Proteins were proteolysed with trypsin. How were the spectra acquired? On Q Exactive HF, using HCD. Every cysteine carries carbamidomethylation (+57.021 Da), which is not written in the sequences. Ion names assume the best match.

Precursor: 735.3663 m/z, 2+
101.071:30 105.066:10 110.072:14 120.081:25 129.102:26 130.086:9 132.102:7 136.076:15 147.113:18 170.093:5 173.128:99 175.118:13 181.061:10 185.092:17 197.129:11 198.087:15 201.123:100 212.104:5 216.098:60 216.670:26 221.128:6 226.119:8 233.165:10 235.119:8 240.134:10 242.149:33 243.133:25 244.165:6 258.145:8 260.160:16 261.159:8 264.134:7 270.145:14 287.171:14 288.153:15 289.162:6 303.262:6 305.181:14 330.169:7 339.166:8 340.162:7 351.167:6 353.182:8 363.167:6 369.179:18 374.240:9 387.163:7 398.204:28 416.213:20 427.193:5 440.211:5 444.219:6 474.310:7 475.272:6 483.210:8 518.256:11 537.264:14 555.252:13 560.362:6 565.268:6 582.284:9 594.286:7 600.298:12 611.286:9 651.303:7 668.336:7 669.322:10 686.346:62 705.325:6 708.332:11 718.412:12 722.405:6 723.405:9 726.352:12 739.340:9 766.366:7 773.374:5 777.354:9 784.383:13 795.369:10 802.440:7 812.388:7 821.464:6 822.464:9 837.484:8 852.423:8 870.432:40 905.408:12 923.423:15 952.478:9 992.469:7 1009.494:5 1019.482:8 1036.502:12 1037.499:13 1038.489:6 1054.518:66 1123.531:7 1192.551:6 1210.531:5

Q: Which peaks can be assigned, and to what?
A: b2 at 201.123 | a2 at 173.128 | y12 at 1054.518 | y8 at 686.346 | internal SQ at 216.098 | y10 at 870.432 | y2-18 at 242.149 | imm(Q) at 101.071 | b4-18 at 398.204 | y2-17 at 243.133 | b4 at 416.213 | internal PSPS at 369.179 | internal PS at 185.092 | y2 at 260.160 | b3 at 288.153 | internal SQ-18 at 198.087 | b3-18 at 270.145 | internal PSPSPA at 537.264 | b8 at 784.383 | y12-18 iso1 at 1037.499 | b6 at 600.298 | y12-18 at 1036.502 | precursor-18^2+ at 726.352 | y6 at 518.256 | y8-17 at 669.322 | b6-18 at 582.284 | b10 at 952.478 | internal QP at 226.119 | internal PSPA at 353.182 | y10-18 at 852.423 | y3-17 at 330.169 | y1 at 132.102 | internal PAGGG at 340.162 | b8-18 at 766.366 | y8-18 at 668.336 | b11-17 at 992.469 | b13 at 1123.531 | b14-18 at 1192.551 | internal PAGGGS at 427.193 | y9 at 773.374 | b11 at 1009.494

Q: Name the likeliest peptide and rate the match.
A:
  SLSQPSPSPAGGGSQL, confident

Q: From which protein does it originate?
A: Syntaphilin (SNPH, O15079), residues 479 to 494.

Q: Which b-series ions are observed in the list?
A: b2, b3, b4, b6, b8, b10, b11 and b13.

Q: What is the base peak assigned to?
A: m/z 201.123: b2, the first 2 residues (SL), charge 1+.

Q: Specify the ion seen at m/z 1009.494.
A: The ion b11 gives the peak at m/z 1009.494; it corresponds to the first 11 residues (SLSQPSPSPAG), charge 1+.